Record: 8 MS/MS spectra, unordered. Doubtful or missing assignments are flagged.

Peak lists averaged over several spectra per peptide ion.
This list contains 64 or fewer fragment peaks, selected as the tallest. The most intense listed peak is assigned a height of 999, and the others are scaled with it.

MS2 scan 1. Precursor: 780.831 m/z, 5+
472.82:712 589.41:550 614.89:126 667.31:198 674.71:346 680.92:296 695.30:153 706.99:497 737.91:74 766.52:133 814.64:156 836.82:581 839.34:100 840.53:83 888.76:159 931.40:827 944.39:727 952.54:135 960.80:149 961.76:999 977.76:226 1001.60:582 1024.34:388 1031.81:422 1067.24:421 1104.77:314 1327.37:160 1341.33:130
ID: [iTRAQ8plex]-GNILELGPENASQVILSNPVLNEGALEELMK[iTRAQ8plex] [60%]
What each peak is: [(695.30, "y3"), (589.41, "b3"), (944.39, "b6"), (472.82, "b6^2"), (1001.60, "b7"), (706.99, "b11^2")]

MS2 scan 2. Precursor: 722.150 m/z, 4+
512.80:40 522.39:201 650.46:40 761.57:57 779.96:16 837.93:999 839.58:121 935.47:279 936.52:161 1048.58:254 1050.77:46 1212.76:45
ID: [iTRAQ8plex]-TMLGEVLYPLVEQVEAESAAK[iTRAQ8plex] [90%]
Modifications: an iTRAQ 8-plex tag on the N-terminus and an iTRAQ 8-plex tag on K21; Chemical formula: C115[13C]14H213N29[15N]2O40S; Protein match: Polyadenylate-binding protein 2 (PAB2, P42731)
What each peak is: [(522.39, "y2"), (837.93, "y13^2"), (650.46, "b3"), (935.47, "b6"), (1048.58, "b7"), (936.52, "b6 iso1")]

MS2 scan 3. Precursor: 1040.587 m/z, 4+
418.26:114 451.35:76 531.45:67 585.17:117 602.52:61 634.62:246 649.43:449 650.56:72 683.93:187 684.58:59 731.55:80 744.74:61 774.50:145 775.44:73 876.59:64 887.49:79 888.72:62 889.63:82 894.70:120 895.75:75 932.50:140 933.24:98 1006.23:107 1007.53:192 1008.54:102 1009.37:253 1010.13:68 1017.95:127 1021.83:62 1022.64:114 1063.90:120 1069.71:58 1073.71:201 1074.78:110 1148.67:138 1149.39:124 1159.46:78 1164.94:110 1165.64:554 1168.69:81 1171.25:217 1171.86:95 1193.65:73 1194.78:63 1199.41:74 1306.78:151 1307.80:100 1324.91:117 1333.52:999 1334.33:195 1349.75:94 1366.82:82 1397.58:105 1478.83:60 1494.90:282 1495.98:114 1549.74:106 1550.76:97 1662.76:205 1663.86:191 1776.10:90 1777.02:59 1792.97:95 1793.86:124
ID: [iTRAQ8plex]-VGLVAPIDVVVQPGNTGLDPSQTSFFQVLNIPTK[iTRAQ8plex] [90%]
Modifications: an iTRAQ 8-plex tag on the N-terminus and an iTRAQ 8-plex tag on K34; Chemical formula: C176[13C]14H308N46[15N]2O55
What each peak is: [(451.35, "y1"), (649.43, "y3"), (876.59, "y5"), (1006.23, "y15^2"), (1063.90, "y16^2"), (1148.67, "y18^2"), (1199.41, "y19^2"), (1333.52, "y22^2"), (1397.58, "y23^2"), (1793.86, "y31^2"), (1069.71, "b8"), (1168.69, "b9"), (634.62, "b10^2"), (1366.82, "b11"), (1494.90, "b12"), (1017.95, "b18^2"), (650.56, "y3 iso1"), (1495.98, "b12 iso1")]

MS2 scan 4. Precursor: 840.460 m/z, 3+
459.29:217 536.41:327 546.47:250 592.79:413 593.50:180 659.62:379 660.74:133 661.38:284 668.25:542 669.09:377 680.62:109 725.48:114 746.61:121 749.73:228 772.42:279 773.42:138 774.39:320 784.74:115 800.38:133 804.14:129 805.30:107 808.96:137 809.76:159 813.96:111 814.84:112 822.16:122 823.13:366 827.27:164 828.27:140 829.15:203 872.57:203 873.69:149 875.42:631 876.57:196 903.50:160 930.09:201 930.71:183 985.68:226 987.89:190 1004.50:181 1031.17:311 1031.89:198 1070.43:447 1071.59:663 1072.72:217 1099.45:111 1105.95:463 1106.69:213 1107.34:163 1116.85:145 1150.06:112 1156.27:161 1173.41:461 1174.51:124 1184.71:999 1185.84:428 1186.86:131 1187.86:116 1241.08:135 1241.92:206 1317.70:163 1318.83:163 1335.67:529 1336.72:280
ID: [iTRAQ8plex]-AALSVEPVLPSFTEIDSGNLR [99%]
Modifications: an iTRAQ 8-plex tag on the N-terminus; Chemical formula: C105[13C]7H183N28[15N]O36; Protein match: Single-stranded DNA-binding protein WHY2, mitochondrial (WHY2, Q8VYF7)
What each peak is: [(459.29, "y4"), (661.38, "y6"), (774.39, "y7"), (903.50, "y8"), (1004.50, "y9"), (1335.67, "y12"), (668.25, "y12^2"), (823.13, "y15^2"), (746.61, "b5"), (875.42, "b6"), (1071.59, "b8"), (1184.71, "b9"), (808.96, "b13^2"), (930.09, "b15^2"), (987.89, "b16^2"), (1031.17, "b17^2"), (1116.85, "b19^2"), (1173.41, "b20^2"), (1317.70, "y12-H2O"), (876.57, "b6 iso1"), (1185.84, "b9 iso1"), (1318.83, "y12-H2O iso1"), (1336.72, "y12 iso1")]

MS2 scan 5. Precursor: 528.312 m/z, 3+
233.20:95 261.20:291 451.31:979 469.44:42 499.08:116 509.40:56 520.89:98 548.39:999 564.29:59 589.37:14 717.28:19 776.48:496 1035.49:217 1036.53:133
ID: [iTRAQ8plex]-NWVAPYPK[iTRAQ8plex] [90%]
Modifications: an iTRAQ 8-plex tag on the N-terminus and an iTRAQ 8-plex tag on K8; Chemical formula: C62[13C]14H115N17[15N]2O17; Protein match: Protein YCF54, chloroplastic (YCF54, Q9LVM3)
What each peak is: [(451.31, "y1"), (548.39, "y2"), (1035.49, "b6"), (509.40, "b6-H2O^2"), (1036.53, "b6 iso1")]

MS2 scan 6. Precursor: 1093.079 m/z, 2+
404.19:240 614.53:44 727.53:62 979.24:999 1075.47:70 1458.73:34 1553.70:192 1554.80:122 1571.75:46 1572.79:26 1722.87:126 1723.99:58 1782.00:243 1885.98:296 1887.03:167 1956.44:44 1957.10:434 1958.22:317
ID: [iTRAQ8plex]-VPIIC[Carbamidomethyl]TGNDFSTLYAPL [90%]
Modifications: an iTRAQ 8-plex tag on the N-terminus and carbamidomethylation on C5; Chemical formula: C93[13C]7H157N22[15N]O29S; Protein match: Ribulose bisphosphate carboxylase/oxygenase activase, chloroplastic (RCA, P10896)
What each peak is: [(1458.73, "y13"), (1571.75, "y14"), (1782.00, "y16"), (404.19, "b1"), (614.53, "b3"), (727.53, "b4"), (1722.87, "b13"), (1885.98, "b14"), (1957.10, "b15"), (1553.70, "y14-H2O"), (1554.80, "y14-H2O iso1"), (1572.79, "y14 iso1"), (1723.99, "b13 iso1"), (1887.03, "b14 iso1"), (1958.22, "b15 iso1")]

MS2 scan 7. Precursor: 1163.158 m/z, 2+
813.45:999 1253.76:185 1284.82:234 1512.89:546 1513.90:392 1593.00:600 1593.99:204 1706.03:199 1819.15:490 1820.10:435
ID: [iTRAQ8plex]-SDLNPIQVIIDAIVNSGPR [90%]
Modifications: an iTRAQ 8-plex tag on the N-terminus; Chemical formula: C95[13C]7H173N28[15N]O32
What each peak is: [(1253.76, "y12"), (1706.03, "y16"), (1819.15, "y17"), (1284.82, "b9"), (1512.89, "b11"), (813.45, "y8 or b5-H2O"), (1513.90, "b11 iso1"), (1820.10, "y17 iso1")]

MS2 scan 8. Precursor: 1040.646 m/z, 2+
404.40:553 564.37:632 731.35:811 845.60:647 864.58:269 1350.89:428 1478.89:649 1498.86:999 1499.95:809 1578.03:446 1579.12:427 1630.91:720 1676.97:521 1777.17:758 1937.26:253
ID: [iTRAQ8plex]-VVVENISSALSILK[iTRAQ8plex] [90%]
Modifications: an iTRAQ 8-plex tag on the N-terminus and an iTRAQ 8-plex tag on K14; Chemical formula: C80[13C]14H166N22[15N]2O27; Protein match: Protein TIC110, chloroplastic (TIC110, Q8LPR9)
What each peak is: [(564.37, "y2"), (1478.89, "y11"), (1578.03, "y12"), (1676.97, "y13"), (404.40, "b1"), (731.35, "b4"), (845.60, "b5"), (1498.86, "b12-H2O"), (1499.95, "b12-H2O iso1"), (1579.12, "y12 iso1")]

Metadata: Organism: Arabidopsis thaliana. Peptides were fragmented with CID. The fragment scans are low resolution (about ±0.5 m/z).